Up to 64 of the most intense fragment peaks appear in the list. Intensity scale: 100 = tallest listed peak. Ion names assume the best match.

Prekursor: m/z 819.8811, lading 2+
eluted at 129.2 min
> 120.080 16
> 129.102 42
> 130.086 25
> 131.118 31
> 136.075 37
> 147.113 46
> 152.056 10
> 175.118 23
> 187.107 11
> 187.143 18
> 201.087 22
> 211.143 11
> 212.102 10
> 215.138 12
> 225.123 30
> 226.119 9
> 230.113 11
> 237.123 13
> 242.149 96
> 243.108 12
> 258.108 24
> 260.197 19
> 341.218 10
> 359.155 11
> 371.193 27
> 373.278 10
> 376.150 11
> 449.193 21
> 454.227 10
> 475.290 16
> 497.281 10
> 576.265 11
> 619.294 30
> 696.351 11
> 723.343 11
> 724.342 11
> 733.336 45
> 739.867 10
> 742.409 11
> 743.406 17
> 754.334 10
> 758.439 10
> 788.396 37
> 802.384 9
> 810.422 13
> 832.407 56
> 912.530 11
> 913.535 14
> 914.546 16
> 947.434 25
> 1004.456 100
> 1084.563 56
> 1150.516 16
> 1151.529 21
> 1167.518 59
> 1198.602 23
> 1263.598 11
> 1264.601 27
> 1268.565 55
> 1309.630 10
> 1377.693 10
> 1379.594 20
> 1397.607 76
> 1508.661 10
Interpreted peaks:
1004.456 → y9+
242.149 → b2+
1397.607 → y12+
1167.518 → y10+
832.407 → y7+
1268.565 → y11+
733.336 → y6+
136.075 → imm(Y)
225.123 → b2-NH3+
619.294 → y5+
371.193 → b3+
947.434 → y8+
258.108 → internal QE
175.118 → y1+
449.193 → y3+
1379.594 → y12-H2O+
359.155 → internal QET
230.113 → internal QE-CO
454.227 → b4-H2O+
754.334 → y13-H2O++
Proposed sequence: IQETYGDVNGLC(cam)NR
Match probability: 0.99
Calculated monoisotopic mass: 1637.7468 Da | Error: +0.5 ppm | Share of listed intensity explained: 51% | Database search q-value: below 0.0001 | Source protein: Plasma membrane calcium-transporting ATPase 1 isoform X1 (atp2b1a, A0AC58J5Q6) | Residues: 44-57 | Species: Danio rerio | Measured neutral mass: 1637.748 Da | Residues the ladder does not order: I1-Q2, G10-L11, C12-N13

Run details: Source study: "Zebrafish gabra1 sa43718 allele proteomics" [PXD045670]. Taxon: Danio rerio. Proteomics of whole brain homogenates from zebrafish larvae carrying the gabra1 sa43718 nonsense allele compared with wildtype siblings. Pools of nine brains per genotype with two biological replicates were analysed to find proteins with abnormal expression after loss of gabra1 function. Recorded for this sample: material: whole brain homogenate. The proteins were cleaved with trypsin. The spectra were recorded on Q Exactive.